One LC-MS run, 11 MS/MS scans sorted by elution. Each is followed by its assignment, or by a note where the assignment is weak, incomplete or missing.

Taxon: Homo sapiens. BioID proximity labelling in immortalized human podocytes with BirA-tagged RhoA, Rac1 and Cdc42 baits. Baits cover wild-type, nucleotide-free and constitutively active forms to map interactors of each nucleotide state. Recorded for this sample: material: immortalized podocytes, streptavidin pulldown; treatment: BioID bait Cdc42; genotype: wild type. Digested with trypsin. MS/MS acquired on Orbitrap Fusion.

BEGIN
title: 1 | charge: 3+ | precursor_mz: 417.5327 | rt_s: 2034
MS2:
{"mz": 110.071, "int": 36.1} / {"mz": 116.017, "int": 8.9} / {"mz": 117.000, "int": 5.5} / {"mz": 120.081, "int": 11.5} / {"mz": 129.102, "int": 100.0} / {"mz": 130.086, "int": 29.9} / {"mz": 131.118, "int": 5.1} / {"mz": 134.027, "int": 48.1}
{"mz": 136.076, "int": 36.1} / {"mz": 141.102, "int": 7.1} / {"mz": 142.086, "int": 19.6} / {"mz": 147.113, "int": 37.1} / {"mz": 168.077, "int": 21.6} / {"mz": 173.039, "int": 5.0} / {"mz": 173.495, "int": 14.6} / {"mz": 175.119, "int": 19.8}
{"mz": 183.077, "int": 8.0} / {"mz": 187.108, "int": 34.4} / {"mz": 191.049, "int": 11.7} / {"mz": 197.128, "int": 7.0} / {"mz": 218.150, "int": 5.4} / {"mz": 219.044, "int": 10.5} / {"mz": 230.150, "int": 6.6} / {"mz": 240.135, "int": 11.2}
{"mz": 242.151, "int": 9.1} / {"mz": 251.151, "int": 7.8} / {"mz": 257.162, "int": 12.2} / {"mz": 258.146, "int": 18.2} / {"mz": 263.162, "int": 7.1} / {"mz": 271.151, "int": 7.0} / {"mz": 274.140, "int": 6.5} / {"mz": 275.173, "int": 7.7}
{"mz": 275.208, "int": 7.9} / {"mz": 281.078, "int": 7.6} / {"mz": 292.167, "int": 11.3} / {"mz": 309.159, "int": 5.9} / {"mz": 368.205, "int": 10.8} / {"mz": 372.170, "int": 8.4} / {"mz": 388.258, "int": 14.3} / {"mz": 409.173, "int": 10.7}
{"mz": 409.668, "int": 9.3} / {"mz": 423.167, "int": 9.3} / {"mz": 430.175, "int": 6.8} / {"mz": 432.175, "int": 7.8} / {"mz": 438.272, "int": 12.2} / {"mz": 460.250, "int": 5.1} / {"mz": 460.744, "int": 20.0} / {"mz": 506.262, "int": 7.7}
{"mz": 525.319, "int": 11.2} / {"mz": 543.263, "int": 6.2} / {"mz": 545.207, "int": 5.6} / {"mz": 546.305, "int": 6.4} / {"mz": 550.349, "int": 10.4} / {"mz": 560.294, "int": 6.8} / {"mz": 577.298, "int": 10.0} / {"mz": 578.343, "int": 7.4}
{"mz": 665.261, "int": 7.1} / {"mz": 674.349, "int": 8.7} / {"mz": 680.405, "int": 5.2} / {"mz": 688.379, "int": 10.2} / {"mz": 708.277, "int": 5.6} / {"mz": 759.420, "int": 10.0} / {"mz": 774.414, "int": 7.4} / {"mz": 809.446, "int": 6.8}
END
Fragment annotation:
y1 147.113
y2 275.173
y3 388.258
y4 525.319
y4++ 263.162
y5 688.379
y6 759.420
b2 219.044
b7++ 432.175
y1-H2O 129.102
y1-NH3 130.086
y2-H2O 257.162
y2-NH3 258.146
b5-H2O 545.207
b6-H2O 708.277
b7-H2O++ 423.167
a1 134.027
a2 191.049
internal AYH 372.170
imm. H 110.071
imm. Y 136.076
Ranking: {"C[+58.0055]GSK[+58.0055]AYHLQK": "75%", "another sequence or form": "25%"}

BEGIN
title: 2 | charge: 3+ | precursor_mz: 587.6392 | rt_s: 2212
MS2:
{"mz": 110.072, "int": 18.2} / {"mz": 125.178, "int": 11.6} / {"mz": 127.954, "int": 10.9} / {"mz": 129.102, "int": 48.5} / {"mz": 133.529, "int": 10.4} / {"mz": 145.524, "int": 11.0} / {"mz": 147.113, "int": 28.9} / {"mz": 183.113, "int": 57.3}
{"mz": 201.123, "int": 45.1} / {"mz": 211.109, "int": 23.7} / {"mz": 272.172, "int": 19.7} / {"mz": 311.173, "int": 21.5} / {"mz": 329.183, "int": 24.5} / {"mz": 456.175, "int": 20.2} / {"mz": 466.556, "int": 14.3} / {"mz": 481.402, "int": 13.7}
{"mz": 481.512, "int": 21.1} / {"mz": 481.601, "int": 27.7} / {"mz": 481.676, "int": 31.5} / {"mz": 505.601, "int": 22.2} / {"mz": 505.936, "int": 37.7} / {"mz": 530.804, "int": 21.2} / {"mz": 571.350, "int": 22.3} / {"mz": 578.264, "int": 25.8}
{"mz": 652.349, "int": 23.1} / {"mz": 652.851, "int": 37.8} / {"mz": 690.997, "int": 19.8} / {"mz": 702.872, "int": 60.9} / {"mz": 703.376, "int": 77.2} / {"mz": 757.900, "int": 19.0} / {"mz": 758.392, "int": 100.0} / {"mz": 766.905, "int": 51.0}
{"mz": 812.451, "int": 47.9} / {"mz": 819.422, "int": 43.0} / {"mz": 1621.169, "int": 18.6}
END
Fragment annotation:
y1 147.113
y7 819.422
y9++ 530.804
y11++ 652.349
y12++ 702.872
y13++ 766.905
y1-H2O 129.102
y13-H2O++ 757.900
y13-NH3++ 758.392
b2-H2O 211.109
a2 201.123
a3 329.183
y12++ isotope 703.376
Ranking: {"EVQTNELKAEK[+58.0055]ASQK": "35%", "another sequence or form": "65%"}

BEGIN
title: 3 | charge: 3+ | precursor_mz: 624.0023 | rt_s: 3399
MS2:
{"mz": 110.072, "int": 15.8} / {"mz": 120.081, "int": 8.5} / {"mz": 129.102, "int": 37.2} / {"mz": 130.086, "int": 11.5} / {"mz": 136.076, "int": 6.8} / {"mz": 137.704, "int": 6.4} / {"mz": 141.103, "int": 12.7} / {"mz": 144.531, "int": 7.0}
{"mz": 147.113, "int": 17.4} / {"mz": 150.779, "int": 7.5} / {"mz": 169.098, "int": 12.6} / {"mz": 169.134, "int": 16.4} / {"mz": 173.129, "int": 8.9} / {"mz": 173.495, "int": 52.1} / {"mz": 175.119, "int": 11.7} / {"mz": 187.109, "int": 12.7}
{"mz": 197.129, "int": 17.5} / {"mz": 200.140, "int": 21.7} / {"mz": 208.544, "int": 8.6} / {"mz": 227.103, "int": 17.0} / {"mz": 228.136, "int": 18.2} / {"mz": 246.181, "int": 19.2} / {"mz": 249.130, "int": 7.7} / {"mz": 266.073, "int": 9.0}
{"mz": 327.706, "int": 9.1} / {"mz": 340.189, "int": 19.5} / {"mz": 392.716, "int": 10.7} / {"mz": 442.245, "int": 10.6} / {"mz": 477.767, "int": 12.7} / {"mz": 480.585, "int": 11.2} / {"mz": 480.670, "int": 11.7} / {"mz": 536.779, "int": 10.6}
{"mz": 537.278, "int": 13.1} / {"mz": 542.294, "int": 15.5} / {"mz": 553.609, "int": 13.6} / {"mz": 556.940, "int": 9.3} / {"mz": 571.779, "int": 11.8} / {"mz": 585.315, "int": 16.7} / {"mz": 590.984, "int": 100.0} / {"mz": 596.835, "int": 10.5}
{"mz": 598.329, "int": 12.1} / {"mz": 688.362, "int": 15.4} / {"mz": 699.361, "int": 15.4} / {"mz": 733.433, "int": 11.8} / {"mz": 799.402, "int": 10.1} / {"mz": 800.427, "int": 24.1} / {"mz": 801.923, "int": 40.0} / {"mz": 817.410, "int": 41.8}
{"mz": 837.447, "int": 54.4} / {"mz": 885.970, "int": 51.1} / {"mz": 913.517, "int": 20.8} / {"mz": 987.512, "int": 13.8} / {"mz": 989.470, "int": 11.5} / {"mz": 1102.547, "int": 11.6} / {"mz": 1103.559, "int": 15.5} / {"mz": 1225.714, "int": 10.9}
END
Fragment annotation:
y1 147.113
y2 246.181
y6 688.362
y7 817.410
y9 987.512
y10 1102.547
y14++ 801.923
y15++ 837.447
y16++ 885.970
y16+++ 590.984
b2 197.129
b8++ 442.245
b9++ 477.767
y1-H2O 129.102
y1-NH3 130.086
y5-H2O 542.294
y7-H2O 799.402
a2 169.134
y10 isotope 1103.559
Ranking: {"VPASKVK[+58.0055]DAVEQQGEVK": "40%", "VPASK[+58.0055]VKDAVEQQGEVK": "35%", "another sequence or form": "25%"}
The doubt is over which residue is modified.

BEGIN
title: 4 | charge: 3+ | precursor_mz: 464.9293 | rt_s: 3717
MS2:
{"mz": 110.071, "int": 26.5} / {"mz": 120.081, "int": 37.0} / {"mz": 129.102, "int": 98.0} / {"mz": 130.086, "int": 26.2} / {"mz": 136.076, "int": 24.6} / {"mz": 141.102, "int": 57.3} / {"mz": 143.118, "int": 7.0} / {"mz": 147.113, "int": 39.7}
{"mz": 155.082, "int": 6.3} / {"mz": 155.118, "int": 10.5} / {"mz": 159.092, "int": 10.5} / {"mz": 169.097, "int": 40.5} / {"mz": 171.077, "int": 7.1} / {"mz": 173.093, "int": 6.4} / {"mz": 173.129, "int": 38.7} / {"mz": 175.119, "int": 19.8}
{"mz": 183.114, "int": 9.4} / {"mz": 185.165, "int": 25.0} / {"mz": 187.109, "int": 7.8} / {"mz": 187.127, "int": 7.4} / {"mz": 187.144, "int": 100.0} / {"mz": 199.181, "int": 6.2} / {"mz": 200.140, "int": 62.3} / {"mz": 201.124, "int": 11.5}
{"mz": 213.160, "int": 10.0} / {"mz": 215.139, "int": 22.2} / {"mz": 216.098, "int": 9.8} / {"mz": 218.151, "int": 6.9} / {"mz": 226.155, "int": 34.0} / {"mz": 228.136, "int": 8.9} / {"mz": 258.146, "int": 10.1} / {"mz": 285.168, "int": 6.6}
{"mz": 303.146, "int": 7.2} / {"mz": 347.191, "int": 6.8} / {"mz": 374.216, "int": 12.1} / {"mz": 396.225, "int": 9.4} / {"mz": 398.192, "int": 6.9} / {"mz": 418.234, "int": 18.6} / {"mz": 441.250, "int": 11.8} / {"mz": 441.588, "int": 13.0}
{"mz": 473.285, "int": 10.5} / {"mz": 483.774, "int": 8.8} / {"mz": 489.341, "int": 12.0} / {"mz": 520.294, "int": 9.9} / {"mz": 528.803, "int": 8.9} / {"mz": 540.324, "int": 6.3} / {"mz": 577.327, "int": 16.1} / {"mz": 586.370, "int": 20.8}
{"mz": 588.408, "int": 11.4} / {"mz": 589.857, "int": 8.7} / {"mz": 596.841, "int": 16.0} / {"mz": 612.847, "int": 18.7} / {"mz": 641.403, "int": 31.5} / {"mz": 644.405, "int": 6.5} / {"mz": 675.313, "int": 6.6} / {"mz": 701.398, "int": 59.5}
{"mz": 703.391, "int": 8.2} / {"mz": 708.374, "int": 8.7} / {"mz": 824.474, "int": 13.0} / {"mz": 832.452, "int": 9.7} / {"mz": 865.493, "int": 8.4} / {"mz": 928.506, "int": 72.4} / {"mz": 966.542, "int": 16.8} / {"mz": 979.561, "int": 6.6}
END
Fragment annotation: no ion series assigned
Ranking: no reliable match

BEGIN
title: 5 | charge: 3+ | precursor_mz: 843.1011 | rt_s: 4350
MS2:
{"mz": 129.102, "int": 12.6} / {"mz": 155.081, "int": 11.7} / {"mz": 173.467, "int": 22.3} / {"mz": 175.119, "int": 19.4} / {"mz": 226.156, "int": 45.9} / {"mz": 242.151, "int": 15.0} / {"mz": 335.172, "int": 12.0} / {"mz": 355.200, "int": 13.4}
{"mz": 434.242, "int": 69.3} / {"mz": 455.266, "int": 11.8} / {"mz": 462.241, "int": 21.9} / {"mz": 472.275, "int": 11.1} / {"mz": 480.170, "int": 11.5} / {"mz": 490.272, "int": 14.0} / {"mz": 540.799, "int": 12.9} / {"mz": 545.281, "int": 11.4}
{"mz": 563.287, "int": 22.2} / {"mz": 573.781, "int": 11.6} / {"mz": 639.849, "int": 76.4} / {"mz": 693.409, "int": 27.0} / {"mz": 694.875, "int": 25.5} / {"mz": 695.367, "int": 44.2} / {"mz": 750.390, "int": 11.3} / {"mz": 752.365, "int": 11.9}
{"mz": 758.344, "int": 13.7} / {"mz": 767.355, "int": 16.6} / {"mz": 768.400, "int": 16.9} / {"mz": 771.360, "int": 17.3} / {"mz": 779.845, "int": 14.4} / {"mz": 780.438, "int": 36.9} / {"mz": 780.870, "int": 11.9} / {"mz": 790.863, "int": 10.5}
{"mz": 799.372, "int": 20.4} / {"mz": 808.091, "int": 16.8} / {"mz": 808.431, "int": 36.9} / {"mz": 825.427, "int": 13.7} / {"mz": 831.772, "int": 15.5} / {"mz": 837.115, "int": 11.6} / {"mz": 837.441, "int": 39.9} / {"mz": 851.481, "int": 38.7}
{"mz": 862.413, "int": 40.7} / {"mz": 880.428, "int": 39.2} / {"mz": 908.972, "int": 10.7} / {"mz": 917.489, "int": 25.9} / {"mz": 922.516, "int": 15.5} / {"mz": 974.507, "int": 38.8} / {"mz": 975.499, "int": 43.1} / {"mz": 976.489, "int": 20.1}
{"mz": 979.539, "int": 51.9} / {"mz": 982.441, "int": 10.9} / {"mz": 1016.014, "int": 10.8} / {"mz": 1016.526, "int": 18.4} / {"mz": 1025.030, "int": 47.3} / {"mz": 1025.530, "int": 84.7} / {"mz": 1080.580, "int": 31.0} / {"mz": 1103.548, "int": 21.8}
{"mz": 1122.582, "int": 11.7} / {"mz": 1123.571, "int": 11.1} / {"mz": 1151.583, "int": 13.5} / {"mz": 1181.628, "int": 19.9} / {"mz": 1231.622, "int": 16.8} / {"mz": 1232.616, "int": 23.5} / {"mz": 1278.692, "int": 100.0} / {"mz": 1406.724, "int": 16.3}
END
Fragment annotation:
y1 175.119
y6 693.409
y7 780.438
y8 851.481
y9 922.516
y10 979.539
y10++ 490.272
y11 1080.580
y11++ 540.799
y12 1181.628
y13 1278.692
y13++ 639.849
y19++ 974.507
y20++ 1025.030
y23++ 1151.583
b8 752.365
b9 880.428
y14-H2O++ 694.875
y14-NH3++ 695.367
y20-H2O++ 1016.014
y20-NH3++ 1016.526
b5-NH3 462.241
b6-NH3 563.287
b9-H2O 862.413
b10-H2O 975.499
b10-NH3 976.489
b11-H2O 1103.548
b12-H2O 1231.622
b12-NH3 1232.616
parent-H2O+++ 837.115
parent-NH3+++ 837.441
internal PG 155.081
internal QL 242.151
internal GPVT 355.200
y20++ isotope 1025.530
Ranking: {"QPGPVTN[+0.9840]GQLQQPTTGAASGGYIKR": "65%", "QPGPVTNGQLQ[+0.9840]QPTTGAASGGYIKR": "15%", "QPGPVTNGQLQQ[+0.9840]PTTGAASGGYIKR": "10%", "QPGPVTNGQ[+0.9840]LQQPTTGAASGGYIKR": "10%"}
The doubt is over which residue is modified.

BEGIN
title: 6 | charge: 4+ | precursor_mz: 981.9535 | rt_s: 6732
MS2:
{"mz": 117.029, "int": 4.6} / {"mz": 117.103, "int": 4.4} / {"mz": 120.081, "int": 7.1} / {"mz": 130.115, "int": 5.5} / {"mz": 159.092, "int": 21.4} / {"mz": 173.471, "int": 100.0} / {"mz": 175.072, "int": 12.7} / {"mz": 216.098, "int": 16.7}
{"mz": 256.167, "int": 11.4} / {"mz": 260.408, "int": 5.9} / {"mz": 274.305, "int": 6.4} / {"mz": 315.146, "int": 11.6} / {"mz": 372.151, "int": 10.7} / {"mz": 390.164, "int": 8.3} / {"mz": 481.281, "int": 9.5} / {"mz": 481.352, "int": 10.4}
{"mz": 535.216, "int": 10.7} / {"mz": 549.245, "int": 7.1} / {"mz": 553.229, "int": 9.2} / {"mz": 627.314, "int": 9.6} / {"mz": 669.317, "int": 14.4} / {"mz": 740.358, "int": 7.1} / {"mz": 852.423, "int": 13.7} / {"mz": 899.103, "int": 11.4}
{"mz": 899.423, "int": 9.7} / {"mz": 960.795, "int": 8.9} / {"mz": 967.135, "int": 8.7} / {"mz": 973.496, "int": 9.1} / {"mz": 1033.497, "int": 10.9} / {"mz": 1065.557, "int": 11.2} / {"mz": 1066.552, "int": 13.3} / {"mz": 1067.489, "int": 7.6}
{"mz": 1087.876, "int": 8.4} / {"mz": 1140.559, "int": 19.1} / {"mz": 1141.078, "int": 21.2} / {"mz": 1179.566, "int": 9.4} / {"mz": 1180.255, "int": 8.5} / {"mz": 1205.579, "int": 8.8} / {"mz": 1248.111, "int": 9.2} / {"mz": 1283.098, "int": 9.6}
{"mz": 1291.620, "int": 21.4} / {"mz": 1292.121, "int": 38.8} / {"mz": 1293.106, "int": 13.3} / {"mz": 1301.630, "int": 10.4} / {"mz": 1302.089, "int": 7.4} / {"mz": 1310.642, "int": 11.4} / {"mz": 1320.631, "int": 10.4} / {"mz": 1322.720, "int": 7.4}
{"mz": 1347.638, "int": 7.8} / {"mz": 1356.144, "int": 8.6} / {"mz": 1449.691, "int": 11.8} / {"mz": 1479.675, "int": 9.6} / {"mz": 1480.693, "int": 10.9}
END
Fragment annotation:
y6 669.317
y10 1065.557
y20++ 1140.559
y22++ 1248.111
y23++ 1291.620
b2 175.072
b4 390.164
b5 553.229
y23-NH3++ 1283.098
b4-H2O 372.151
b5-H2O 535.216
internal SFWQ 549.245
imm. F 120.081
imm. W 159.092
y10 isotope 1066.552
y23++ isotope 1292.121
Ranking: {"SSSQYIESFWQSSQSQNFTAHDK[+58.0055]QPSVLSSGYQK": "35%", "another sequence or form": "65%"}

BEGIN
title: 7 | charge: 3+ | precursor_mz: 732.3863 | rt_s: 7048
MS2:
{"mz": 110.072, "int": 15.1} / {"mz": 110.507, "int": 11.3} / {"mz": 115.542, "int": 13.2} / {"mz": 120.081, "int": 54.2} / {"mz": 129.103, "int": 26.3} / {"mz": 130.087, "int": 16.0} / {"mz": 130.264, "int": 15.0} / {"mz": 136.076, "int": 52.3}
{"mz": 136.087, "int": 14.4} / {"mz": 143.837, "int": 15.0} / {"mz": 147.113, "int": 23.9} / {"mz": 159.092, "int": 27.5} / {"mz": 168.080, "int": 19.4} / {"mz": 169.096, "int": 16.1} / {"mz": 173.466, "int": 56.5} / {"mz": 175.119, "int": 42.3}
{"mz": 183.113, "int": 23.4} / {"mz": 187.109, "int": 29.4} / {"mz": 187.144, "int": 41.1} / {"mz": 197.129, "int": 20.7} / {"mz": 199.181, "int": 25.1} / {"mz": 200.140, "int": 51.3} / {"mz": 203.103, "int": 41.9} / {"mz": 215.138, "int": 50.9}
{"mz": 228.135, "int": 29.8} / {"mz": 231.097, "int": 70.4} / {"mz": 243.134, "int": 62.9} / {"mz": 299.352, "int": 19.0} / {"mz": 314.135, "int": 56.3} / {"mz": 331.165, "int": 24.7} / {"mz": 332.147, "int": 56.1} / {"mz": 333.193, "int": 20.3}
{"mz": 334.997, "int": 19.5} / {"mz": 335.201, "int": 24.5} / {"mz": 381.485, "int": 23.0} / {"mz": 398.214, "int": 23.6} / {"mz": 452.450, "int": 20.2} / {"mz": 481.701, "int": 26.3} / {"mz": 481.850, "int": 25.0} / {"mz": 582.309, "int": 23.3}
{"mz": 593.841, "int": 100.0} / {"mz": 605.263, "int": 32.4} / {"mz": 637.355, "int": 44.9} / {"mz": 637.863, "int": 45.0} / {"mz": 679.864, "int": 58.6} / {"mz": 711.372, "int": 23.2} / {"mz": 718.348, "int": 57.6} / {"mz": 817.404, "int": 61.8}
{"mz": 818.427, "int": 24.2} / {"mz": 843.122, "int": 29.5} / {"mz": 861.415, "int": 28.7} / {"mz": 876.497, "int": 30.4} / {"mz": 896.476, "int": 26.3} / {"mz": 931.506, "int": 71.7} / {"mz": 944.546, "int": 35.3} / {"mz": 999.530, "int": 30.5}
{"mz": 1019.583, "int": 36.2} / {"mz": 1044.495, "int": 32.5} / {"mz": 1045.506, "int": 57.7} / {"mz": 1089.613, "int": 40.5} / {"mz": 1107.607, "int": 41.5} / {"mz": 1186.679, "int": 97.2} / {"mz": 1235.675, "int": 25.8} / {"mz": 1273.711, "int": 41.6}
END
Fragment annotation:
y1 147.113
y7 876.497
y10 1089.613
y11 1186.679
y11++ 593.841
y12 1273.711
y12++ 637.355
b2 231.097
b3 332.147
y1-H2O 129.103
y1-NH3 130.087
y3-H2O++ 159.092
b3-H2O 314.135
b7-H2O 718.348
a2 203.103
imm. F 120.081
Ranking: {"TETISFGSVSPGGVK[+58.0055]LEISTK": "35%", "another sequence or form": "65%"}

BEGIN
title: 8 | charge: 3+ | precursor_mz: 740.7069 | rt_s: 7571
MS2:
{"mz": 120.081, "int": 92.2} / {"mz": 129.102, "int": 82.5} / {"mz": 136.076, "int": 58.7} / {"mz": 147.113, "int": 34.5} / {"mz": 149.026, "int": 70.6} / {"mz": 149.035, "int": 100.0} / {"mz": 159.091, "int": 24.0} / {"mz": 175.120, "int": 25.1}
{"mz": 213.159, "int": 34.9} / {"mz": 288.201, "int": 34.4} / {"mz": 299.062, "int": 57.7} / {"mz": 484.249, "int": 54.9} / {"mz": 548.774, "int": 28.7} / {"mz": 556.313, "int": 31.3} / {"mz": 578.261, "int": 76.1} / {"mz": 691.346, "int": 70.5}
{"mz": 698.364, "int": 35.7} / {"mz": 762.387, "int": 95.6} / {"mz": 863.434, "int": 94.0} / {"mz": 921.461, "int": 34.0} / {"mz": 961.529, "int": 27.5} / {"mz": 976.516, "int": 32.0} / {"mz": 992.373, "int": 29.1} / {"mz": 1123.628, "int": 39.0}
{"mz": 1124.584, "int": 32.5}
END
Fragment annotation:
y1 175.120
y2 288.201
y4 578.261
y5 691.346
y6 762.387
y7 863.434
y8 976.516
b5 556.313
b9++ 484.249
b10++ 548.774
imm. F 120.081
Ranking: {"AQKIDPENAEFLTALC[+58.0055]ELR isolated at M+1": "99%"}

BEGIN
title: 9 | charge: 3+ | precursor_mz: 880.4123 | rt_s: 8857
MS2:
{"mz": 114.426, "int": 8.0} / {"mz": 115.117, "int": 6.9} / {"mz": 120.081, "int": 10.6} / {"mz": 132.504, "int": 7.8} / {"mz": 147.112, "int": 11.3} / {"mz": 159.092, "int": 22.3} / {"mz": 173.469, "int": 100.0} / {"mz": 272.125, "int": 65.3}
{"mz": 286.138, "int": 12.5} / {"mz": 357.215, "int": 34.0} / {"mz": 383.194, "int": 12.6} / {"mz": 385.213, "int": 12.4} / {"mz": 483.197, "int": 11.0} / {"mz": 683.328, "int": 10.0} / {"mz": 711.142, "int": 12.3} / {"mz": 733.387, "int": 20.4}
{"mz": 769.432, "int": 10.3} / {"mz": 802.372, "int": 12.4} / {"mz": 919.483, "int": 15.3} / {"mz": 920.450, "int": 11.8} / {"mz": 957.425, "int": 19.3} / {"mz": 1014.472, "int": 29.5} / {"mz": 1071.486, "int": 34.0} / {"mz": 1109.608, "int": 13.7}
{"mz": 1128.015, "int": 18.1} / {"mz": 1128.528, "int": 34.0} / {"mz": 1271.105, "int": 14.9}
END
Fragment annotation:
y1 147.112
y7 733.387
y16++ 957.425
y18++ 1071.486
y19++ 1128.015
b3 272.125
b4 385.213
a4 357.215
internal GDI 286.138
imm. W 159.092
Ranking: {"VGDIIDINEEVEEGWWSGTLNNK plus a sodium ion in place of a proton (+21.982 Da), site not determined": "40%", "another sequence or form": "60%"}

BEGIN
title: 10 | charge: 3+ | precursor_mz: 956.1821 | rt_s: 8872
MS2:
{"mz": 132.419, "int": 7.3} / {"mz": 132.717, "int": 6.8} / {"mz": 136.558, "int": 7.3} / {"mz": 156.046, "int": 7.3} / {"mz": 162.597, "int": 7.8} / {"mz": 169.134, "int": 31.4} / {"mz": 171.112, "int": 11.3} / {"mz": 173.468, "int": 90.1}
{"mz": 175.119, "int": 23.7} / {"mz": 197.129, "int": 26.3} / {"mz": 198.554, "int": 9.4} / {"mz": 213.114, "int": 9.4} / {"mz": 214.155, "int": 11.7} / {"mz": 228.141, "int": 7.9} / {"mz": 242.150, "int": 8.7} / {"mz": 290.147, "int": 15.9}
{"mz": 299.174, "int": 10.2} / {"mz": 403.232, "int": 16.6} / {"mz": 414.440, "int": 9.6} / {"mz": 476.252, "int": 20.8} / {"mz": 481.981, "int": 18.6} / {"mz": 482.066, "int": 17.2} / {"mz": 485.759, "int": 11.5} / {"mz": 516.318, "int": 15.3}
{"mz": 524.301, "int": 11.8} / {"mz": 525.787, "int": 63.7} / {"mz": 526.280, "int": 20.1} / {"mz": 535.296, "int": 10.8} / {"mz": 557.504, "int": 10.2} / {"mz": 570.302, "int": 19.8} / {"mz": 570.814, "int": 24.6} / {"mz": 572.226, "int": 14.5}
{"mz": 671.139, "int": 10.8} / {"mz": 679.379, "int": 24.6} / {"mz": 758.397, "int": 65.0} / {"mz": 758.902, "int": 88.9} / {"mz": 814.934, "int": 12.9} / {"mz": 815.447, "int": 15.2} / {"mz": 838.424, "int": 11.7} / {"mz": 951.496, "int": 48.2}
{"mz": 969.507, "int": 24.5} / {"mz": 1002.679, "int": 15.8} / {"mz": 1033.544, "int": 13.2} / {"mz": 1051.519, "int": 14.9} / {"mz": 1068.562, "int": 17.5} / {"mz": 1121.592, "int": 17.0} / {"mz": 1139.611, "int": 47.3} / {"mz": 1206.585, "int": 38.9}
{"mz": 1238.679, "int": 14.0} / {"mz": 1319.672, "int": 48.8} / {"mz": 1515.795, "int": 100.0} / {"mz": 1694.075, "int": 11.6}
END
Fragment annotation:
y1 175.119
y2 290.147
y3 403.232
y4 516.318
y5 679.379
y10 1206.585
y11 1319.672
y13 1515.795
y13++ 758.397
y14++ 814.934
b2 242.150
b10 969.507
b11 1068.562
b12 1139.611
b13 1238.679
b10-H2O 951.496
b12-H2O 1121.592
a2 214.155
internal PV-CO 169.134
internal LG 171.112
internal PV 197.129
internal LGQ 299.174
y13++ isotope 758.902
Ranking: {"QILGQLDGGSVAVLPVID[-18.0106]STNQYLLDR": "40%", "QILGQLDGGSVAVLPVIDST[-18.0106]NQYLLDR": "25%", "QILGQLDGGSVAVLPVIDS[-18.0106]TNQYLLDR": "20%"}
The doubt is over which residue is modified.

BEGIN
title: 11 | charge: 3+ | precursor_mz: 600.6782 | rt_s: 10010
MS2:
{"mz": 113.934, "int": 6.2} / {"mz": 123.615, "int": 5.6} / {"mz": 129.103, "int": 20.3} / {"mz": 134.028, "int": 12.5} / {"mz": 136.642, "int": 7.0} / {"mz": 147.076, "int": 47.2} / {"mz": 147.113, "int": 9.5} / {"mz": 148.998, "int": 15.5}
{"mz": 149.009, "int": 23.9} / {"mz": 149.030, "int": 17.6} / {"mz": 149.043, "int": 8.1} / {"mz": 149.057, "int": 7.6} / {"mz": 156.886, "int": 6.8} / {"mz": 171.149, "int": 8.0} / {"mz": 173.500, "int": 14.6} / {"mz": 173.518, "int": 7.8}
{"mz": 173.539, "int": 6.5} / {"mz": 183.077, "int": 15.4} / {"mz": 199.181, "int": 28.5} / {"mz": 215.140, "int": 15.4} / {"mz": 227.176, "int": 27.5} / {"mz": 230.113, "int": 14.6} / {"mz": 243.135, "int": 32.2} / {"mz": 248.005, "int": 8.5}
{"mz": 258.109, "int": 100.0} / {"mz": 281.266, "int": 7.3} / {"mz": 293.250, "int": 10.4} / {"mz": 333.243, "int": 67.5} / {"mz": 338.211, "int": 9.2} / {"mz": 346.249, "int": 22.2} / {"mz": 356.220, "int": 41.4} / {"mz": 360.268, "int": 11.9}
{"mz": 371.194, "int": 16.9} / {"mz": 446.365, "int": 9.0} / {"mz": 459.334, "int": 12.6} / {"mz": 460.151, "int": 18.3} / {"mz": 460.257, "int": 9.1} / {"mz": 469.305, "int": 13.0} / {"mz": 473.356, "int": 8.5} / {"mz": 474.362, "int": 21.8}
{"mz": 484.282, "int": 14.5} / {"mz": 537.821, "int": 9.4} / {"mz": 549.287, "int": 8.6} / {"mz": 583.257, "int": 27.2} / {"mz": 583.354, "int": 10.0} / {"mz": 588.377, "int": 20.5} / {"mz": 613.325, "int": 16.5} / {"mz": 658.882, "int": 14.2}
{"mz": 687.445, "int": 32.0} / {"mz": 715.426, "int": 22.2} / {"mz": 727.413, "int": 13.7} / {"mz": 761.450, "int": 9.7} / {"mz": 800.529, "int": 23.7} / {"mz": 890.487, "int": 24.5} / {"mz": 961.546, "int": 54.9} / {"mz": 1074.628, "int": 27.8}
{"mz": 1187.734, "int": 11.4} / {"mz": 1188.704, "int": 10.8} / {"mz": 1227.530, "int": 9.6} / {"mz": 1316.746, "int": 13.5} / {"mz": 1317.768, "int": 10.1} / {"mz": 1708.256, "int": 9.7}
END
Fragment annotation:
y1 147.113
y9 961.546
y10 1074.628
y10++ 537.821
y11 1187.734
y12 1316.746
y12++ 658.882
y13++ 715.426
b3 258.109
b4 371.194
b5 484.282
b6 613.325
y1-H2O 129.103
a3 230.113
internal EII-H2O 338.211
internal EII 356.220
internal IIEI 469.305
Ranking: {"AGEIIEIINKAGFT[-18.0106]ITK": "20%", "AGEIIEIINKAGFTIT[-18.0106]K": "20%", "another sequence or form": "60%"}
The doubt is over which residue is modified.